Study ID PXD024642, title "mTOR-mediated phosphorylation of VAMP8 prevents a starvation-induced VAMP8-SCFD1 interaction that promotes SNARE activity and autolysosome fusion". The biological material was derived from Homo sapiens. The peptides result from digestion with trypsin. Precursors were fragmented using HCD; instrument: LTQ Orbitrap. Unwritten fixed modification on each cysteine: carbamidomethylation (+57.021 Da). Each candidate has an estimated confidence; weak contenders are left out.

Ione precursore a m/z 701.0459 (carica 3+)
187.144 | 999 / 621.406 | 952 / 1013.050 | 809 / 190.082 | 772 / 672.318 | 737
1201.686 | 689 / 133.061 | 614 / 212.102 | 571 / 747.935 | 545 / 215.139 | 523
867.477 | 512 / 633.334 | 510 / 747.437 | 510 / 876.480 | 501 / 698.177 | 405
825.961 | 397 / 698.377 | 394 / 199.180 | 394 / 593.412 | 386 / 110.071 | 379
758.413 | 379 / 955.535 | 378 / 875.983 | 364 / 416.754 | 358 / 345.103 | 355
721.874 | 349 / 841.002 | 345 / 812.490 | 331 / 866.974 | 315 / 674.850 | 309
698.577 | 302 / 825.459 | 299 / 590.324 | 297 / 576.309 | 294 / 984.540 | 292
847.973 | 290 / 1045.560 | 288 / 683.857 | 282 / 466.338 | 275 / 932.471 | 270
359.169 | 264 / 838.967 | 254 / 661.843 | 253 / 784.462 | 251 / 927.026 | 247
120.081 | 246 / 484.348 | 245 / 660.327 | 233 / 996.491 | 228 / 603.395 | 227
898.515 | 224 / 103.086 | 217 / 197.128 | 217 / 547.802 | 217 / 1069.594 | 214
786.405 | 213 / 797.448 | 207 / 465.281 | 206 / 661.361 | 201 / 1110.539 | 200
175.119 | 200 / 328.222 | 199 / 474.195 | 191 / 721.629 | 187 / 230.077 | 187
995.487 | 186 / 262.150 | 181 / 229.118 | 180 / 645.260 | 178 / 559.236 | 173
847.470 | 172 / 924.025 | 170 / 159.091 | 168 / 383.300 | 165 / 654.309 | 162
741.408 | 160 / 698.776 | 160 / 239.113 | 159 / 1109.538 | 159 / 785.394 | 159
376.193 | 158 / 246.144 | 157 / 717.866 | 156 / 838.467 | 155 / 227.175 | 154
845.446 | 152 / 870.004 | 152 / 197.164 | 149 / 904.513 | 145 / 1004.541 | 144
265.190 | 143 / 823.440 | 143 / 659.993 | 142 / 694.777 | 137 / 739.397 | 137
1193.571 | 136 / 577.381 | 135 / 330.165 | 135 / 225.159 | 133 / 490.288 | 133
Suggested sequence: LDNDIMLIKLSSPATLNSR
Estimated probability: 0.90
Other candidates: none close
Mods: none
Formula: C90H157N25O30S
Theoretical neutral mass: 2100.1249 Da
Precursor error: -4.3 ppm
Intensity explained: 9%
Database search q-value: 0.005
Source protein: Trypsin (P00761)
Residues: 89-107
Interpreted peaks:
175.119 → y(1)
262.150 → y(2)
376.193 → y(3)
590.324 → y(5)
661.361 → y(6)
758.413 → y(7)
845.446 → y(8)
932.471 → y(9)
1045.560 → y(10)
229.118 → b(2)
359.169 → y(3)-NH3